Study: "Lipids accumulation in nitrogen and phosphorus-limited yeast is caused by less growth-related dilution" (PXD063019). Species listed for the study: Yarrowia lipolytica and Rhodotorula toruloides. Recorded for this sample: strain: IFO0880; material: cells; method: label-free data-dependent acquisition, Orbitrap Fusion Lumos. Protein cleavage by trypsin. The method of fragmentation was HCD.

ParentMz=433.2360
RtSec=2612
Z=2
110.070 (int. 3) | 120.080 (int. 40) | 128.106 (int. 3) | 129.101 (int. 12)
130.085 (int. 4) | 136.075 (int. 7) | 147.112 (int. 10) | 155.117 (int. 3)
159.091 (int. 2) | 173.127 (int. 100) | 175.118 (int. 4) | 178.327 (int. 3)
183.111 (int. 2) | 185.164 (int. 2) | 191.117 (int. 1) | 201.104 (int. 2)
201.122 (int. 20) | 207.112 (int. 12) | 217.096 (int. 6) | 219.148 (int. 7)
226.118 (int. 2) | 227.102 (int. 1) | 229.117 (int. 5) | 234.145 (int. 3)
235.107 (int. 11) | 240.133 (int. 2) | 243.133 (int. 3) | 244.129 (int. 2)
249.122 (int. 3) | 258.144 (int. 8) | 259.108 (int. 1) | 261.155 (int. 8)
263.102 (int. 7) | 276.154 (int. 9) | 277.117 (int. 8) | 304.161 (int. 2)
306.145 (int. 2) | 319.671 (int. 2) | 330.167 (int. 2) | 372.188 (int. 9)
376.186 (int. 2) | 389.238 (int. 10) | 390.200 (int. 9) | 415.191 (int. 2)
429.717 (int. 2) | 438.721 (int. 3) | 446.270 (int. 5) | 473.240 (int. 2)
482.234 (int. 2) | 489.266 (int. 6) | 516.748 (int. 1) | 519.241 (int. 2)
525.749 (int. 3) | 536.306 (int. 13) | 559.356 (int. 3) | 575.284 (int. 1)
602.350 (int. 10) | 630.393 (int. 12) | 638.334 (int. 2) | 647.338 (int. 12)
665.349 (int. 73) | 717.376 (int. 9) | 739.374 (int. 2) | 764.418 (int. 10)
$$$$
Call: TVEFLEK
Certainty: good, 90%
Other possibilities: none in contention
Mods: none | Formula: C40H64N8O13 | Share of listed intensity explained: 71% | Bonds covered: 6 of 6 | Precursor neutral mass: 864.457 Da | Order not shown by the fragments: none
Fragment matches: 173.127 (a2); 665.349 (y5); 120.080 (immonium F); 201.122 (b2); 536.306 (y4); 647.338 (y5-H2O); 129.101 (y1-H2O); 764.418 (y6); 147.112 (y1); 389.238 (y3); 276.154 (y2); 390.200 (internal EFL); 372.188 (internal EFL-H2O); 277.117 (internal EF); 258.144 (y2-H2O); 489.266 (internal VEFL); 229.117 (internal VE); 130.085 (y1-NH3); 249.122 (internal EF-CO); 243.133 (internal LE); 519.241 (internal EFLE); 376.186 (internal VEF); 183.111 (b2-H2O); 330.167 (b3); 259.108 (internal EF-H2O)
Another precursor seems to contribute: AYALALSR (2+, m/z 432.75): 175.118 (y1); 235.107 (b2); 306.145 (b3); 446.270 (y4); 559.356 (y5); 630.393 (y6)